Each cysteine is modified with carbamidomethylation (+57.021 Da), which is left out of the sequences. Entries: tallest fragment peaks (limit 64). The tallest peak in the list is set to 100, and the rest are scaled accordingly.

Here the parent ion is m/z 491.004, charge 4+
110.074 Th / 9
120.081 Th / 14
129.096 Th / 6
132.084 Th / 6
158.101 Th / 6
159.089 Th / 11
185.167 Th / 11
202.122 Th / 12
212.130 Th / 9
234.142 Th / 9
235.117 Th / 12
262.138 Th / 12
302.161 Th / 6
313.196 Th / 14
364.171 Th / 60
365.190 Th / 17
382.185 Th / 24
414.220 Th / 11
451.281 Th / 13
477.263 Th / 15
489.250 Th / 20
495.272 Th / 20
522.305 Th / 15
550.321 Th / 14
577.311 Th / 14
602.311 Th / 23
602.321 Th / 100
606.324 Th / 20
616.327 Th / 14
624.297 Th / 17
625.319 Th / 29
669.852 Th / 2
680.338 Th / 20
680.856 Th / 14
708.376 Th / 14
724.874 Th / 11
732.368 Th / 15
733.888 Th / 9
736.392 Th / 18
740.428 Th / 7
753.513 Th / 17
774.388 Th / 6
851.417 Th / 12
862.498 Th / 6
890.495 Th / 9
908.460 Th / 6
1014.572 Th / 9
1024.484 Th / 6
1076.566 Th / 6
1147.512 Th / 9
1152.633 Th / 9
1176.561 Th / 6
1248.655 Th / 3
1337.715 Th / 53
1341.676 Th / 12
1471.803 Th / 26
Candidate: HPFIEWARPPQPSGVDK (0.99)
PTMs: none
Molecular formula: C91H133N25O24
Monoisotopic mass: 1959.9955 Da
Bond coverage: 8 of 16
Residues whose order the peaks leave open: H1-P2, W6-P9, P12-V15, D16-K17
Assignments:
- 262.138: y2
- 602.311: y6
- 414.220: y8++
- 1337.715: y12
- 733.888: y13++
- 235.117: b2
- 382.185: b3
- 495.272: b4
- 624.297: b5
- 616.327: b10++
- 680.338: b11++
- 724.874: y13-H2O++
- 364.171: b3-H2O
- 477.263: b4-H2O
- 606.324: b5-H2O
- 1341.676: b11-H2O
- 110.074: immonium H
- 120.081: immonium F
- 159.089: immonium W

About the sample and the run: Digestion enzyme: trypsin.